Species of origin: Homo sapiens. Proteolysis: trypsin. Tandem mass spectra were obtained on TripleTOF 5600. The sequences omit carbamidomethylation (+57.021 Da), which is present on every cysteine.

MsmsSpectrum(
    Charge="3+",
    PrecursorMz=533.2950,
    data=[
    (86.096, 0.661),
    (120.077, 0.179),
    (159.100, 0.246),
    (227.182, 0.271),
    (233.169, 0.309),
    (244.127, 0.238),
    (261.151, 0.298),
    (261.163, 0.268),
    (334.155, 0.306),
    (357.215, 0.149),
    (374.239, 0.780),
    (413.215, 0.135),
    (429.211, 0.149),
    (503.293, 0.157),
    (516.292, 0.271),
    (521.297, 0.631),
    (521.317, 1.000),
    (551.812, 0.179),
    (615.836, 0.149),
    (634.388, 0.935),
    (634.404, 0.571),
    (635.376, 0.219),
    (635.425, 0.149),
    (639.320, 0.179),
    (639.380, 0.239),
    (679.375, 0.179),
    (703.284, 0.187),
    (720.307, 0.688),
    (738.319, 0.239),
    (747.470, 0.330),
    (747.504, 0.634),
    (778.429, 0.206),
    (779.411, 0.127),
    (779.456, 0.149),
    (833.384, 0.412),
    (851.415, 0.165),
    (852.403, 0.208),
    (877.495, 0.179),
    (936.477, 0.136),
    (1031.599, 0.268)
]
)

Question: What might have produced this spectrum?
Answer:
1. WFTDTSIILFLNK (prob. 99%)

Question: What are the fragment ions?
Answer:
| m/z | ion |
|---|---|
| 86.10 | imm. L/I |
| 244.13 | y2-NH3+ |
| 261.15 | y2+ |
| 261.16 | y4++ |
| 334.16 | b2+ |
| 357.22 | y3-NH3+ |
| 374.24 | y3+ |
| 503.29 | y4-H2O+ |
| 521.32 | y4+ |
| 634.39 | y5+ |
| 720.31 | b6-H2O+ |
| 738.32 | b6+ |
| 747.47 | y6+ |
| 833.38 | b7-H2O+ |
| 1031.60 | y9-NH3+ |

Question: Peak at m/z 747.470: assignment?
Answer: m/z 747.470 is assigned as y6+, that is, the last 6 residues (ILFLNK), charge 1+.

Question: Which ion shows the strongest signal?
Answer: The ion at m/z 521.317 is y4+, corresponding to the last 4 residues (FLNK), charge 1+.

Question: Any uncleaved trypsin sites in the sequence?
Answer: No missed sites.